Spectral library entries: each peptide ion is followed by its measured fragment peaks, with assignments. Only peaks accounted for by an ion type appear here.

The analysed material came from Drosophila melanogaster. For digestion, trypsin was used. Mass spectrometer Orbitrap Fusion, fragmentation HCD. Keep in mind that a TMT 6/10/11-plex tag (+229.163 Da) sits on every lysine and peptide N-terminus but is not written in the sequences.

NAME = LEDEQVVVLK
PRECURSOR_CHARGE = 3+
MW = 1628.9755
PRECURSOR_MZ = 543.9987
|| m/e || relative abundance || Annotation ||
|| 844.426 || 100 || b5+ ||
|| 489.360 || 81 || y2+ ||
|| 588.429 || 65 || y3+ ||
|| 376.276 || 60 || y1+ ||
|| 587.325 || 44 || b3+ ||
|| 716.367 || 44 || b4+ ||
|| 943.495 || 35 || b6+ ||
|| 687.498 || 31 || y4+ ||
|| 816.432 || 18 || a5+ ||
|| 472.297 || 15 || b2+ ||
|| 230.170 || 14 || cleaved tag ||
|| 171.149 || 9 || internal VV-CO ||
|| 343.254 || 9 || b1+ ||
|| 1042.563 || 7 || b7+ ||
|| 915.500 || 7 || a6+ ||
|| 688.373 || 6 || a4+ ||
|| 199.144 || 5 || internal VV ||
|| 786.566 || 5 || y5+ ||
|| 245.077 || 4 || internal ED ||
|| 569.314 || 2 || b3-H2O+ ||
|| 315.260 || 2 || a1+ ||
|| 926.468 || 2 || b6-NH3+ ||
|| 826.416 || 1 || b5-H2O+ ||
|| 444.302 || 1 || a2+ ||
|| 359.249 || 1 || y1-NH3+ ||
$$$$
Estimated confidence: 99%

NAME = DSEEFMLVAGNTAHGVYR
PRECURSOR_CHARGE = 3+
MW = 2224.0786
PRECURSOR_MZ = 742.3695
|| m/e || relative abundance || Annotation ||
|| 837.384 || 100 || b5+ ||
|| 690.315 || 72 || b4+ ||
|| 968.424 || 69 || b6+ ||
|| 1045.518 || 40 || y10+ ||
|| 974.481 || 30 || y9+ ||
|| 120.081 || 24 || imm. F ||
|| 1081.508 || 21 || b7+ ||
|| 494.272 || 18 || y4+ ||
|| 631.332 || 15 || y5+ ||
|| 1144.587 || 15 || y11+ ||
|| 809.389 || 15 || a5+ ||
|| 561.272 || 14 || b3+ ||
|| 230.170 || 13 || cleaved tag ||
|| 702.369 || 12 || y6+ ||
|| 175.119 || 10 || y1+ ||
|| 940.429 || 9 || a6+ ||
|| 662.320 || 9 || a4+ ||
|| 803.416 || 8 || y7+ ||
|| 917.460 || 7 || y8+ ||
|| 345.197 || 7 || b1+ ||
|| 1028.493 || 6 || y10-NH3+ ||
|| 316.169 || 5 || y5++ ||
|| 1258.674 || 5 || y12+ 13C ||
|| 957.454 || 5 || y9-NH3+ ||
|| 338.182 || 5 || y2+ ||
|| 614.305 || 4 || y5-NH3+ ||
|| 1257.672 || 4 || y12+ ||
|| 294.156 || 3 || internal HGV ||
|| 432.229 || 3 || b2+ ||
|| 523.764 || 3 || y10++ 13C ||
|| 1053.513 || 3 || a7+ ||
|| 185.165 || 3 || internal LV-CO ||
|| 533.277 || 3 || a3+ ||
|| 523.263 || 3 || y10++ ||
|| 195.088 || 3 || internal HG ||
|| 136.076 || 3 || imm. Y ||
|| 1181.580 || 3 || b8+ 13C ||
|| 1127.561 || 3 || y11-NH3+ ||
|| 1180.577 || 3 || b8+ ||
|| 321.155 || 3 || y2-NH3+ ||
|| 819.373 || 2 || b5-H2O+ ||
|| 437.251 || 2 || y3+ ||
|| 487.744 || 2 || y9++ ||
|| 213.160 || 2 || internal LV ||
|| 1027.507 || 2 || y10-H2O+ ||
|| 900.433 || 2 || y8-NH3+ ||
|| 209.103 || 2 || internal AH ||
$$$$
Estimated confidence: 99%

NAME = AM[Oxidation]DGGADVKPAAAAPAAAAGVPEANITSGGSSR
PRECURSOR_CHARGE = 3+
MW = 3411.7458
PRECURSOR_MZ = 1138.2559
|| m/e || relative abundance || Annotation ||
|| 1175.563 || 100 || y12+ ||
|| 230.170 || 65 || cleaved tag ||
|| 1712.854 || 47 || y19+ ||
|| 799.378 || 45 || b7-CH4SO+ ||
|| 499.271 || 41 || b3-CH4SO+ ||
|| 949.469 || 27 || y10+ ||
|| 851.457 || 27 || b14++ 13C ||
|| 660.354 || 27 || b9++ ||
|| 1331.654 || 26 || y14+ ||
|| 815.436 || 23 || b13++ ||
|| 850.955 || 21 || b14++ ||
|| 301.207 || 19 || b1+ ||
|| 863.376 || 19 || b7+ ||
|| 563.269 || 18 || b3+ ||
|| 780.420 || 17 || b12++ 13C ||
|| 240.134 || 17 || internal PAA ||
|| 1402.690 || 17 || y15+ ||
|| 779.918 || 16 || b12++ ||
|| 273.212 || 15 || a1+ ||
|| 1474.729 || 15 || y16+ 13C ||
|| 1473.728 || 14 || y16+ ||
|| 311.171 || 14 || internal PAAA ||
|| 651.305 || 13 || y7+ ||
|| 1783.890 || 11 || y20+ ||
|| 1255.704 || 11 || b9-CH4SO+ ||
|| 744.399 || 11 || b11++ ||
|| 382.208 || 11 || internal PAAAA ||
|| 898.446 || 11 || b8-CH4SO+ ||
|| 550.258 || 10 || y6+ ||
|| 1544.766 || 10 || y17+ ||
|| 439.229 || 10 || internal PAAAAG ||
|| 1158.538 || 10 || y12-NH3+ ||
|| 175.119 || 9 || y1+ ||
|| 412.182 || 9 || internal PEAN ||
|| 169.097 || 8 || internal PA ||
|| 457.333 || 8 || internal VK ||
|| 878.432 || 8 || y9+ ||
|| 463.226 || 8 || y5+ ||
|| 525.266 || 7 || internal PEANI ||
$$$$
Estimated confidence: 99%

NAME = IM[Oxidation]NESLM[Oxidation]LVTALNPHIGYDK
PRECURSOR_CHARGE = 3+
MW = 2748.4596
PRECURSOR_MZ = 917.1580
|| m/e || relative abundance || Annotation ||
|| 230.170 || 100 || cleaved tag ||
|| 711.387 || 85 || y4+ ||
|| 376.275 || 83 || y1+ ||
|| 824.471 || 53 || y5+ ||
|| 235.119 || 37 || internal PH ||
|| 1058.583 || 35 || y7+ ||
|| 933.491 || 24 || b6+ ||
|| 1016.528 || 19 || b7-CH4SO+ ||
|| 315.259 || 17 || a1+ ||
|| 961.530 || 17 || y6+ ||
|| 1081.529 || 17 || b7+ 13C ||
|| 1080.526 || 16 || b7+ ||
|| 820.407 || 15 || b5+ ||
|| 343.254 || 14 || b1+ ||
|| 207.124 || 13 || internal PH-CO ||
|| 529.795 || 13 || y7++ ||
|| 869.493 || 12 || b6-CH4SO+ ||
|| 491.303 || 11 || y2+ ||
|| 481.268 || 11 || y6++ ||
|| 756.409 || 10 || b5-CH4SO+ ||
|| 654.365 || 9 || y3+ ||
|| 1129.611 || 9 || b8-CH4SO+ ||
|| 733.375 || 9 || b4+ ||
|| 802.396 || 8 || b5-H2O+ ||
|| 136.076 || 8 || imm. Y ||
|| 1228.679 || 7 || b9-CH4SO+ ||
|| 669.378 || 6 || b4-CH4SO+ ||
|| 244.093 || 6 || internal NE ||
|| 223.155 || 6 || internal HI-CO ||
|| 348.203 || 6 || internal PHI ||
|| 251.150 || 6 || internal HI ||
|| 1172.627 || 6 || y8+ ||
$$$$
Estimated confidence: 99%

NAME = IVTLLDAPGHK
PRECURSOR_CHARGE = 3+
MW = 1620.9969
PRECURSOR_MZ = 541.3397
|| m/e || relative abundance || Annotation ||
|| 376.276 || 100 || y1+ ||
|| 442.324 || 74 || b2+ ||
|| 230.171 || 52 || cleaved tag ||
|| 257.172 || 50 || y2++ ||
|| 334.209 || 47 || y4++ ||
|| 656.458 || 39 || b4+ ||
|| 543.372 || 37 || b3+ ||
|| 667.412 || 32 || y4+ ||
|| 884.570 || 30 || b6+ ||
|| 570.359 || 30 || y3+ ||
|| 285.682 || 24 || y3++ ||
|| 513.337 || 18 || y2+ ||
|| 343.255 || 18 || b1+ ||
|| 369.728 || 12 || y5++ ||
|| 525.362 || 10 || b3-H2O+ ||
|| 315.260 || 8 || a1+ ||
|| 638.446 || 8 || b4-H2O+ ||
|| 769.542 || 7 || b5+ ||
|| 229.119 || 6 || internal LD ||
|| 414.329 || 5 || a2+ ||
|| 955.608 || 5 || b7+ ||
|| 628.462 || 4 || a4+ ||
|| 738.449 || 4 || y5+ ||
|| 292.141 || 3 || internal PGH ||
$$$$
Estimated confidence: 99%